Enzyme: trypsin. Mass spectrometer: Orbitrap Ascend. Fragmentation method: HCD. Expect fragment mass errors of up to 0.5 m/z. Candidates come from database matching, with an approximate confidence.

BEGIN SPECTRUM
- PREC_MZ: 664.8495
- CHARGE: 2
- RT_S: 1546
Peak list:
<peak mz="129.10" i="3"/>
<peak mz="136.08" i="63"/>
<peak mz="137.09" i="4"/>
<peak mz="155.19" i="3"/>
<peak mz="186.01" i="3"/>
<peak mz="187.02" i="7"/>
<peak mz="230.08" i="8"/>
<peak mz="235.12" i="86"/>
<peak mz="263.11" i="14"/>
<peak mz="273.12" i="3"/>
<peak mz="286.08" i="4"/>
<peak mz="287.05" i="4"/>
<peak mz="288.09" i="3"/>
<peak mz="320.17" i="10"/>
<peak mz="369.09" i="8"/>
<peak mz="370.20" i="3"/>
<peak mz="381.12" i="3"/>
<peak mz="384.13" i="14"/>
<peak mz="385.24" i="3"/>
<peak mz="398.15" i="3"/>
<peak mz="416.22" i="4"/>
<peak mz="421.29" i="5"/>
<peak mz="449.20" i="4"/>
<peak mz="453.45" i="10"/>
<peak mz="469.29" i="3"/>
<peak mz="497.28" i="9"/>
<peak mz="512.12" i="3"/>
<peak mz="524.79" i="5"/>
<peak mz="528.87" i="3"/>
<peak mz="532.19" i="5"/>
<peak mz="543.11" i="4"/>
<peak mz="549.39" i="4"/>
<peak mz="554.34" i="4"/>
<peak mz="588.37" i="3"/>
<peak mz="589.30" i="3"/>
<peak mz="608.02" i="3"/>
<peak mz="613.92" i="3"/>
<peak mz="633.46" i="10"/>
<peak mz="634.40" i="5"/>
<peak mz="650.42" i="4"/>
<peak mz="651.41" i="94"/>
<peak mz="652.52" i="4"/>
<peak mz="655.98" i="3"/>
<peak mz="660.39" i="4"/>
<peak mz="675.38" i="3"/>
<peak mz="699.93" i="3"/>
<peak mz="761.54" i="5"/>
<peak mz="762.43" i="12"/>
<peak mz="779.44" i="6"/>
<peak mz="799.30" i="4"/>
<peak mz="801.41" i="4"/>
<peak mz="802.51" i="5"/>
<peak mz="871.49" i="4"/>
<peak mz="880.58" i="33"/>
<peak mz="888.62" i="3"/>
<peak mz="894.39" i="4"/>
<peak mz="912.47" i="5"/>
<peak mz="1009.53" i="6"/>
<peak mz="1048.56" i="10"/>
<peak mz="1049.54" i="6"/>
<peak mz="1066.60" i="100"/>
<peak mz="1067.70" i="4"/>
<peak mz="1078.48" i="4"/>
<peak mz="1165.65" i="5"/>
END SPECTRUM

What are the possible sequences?
YVGETQPTGQIK(+8)
Probability correct: 0.99

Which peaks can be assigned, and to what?
  155.19 y1
  235.12 a2
  263.11 b2
  320.17 b3
  421.29 a4
  449.20 b4
  453.45 y4
  532.19 b5-H2O
  554.34 y5
  633.46 y6-H2O
  651.41 y6
  652.52 y6 isotope
  655.98 p-H2O++
  660.39 b6-H2O
  761.54 y7-H2O
  762.43 y7-NH3
  779.44 y7
  880.58 y8
  1009.53 y9
  1048.56 y10-H2O
  1066.60 y10
  1067.70 y10 isotope
  1165.65 y11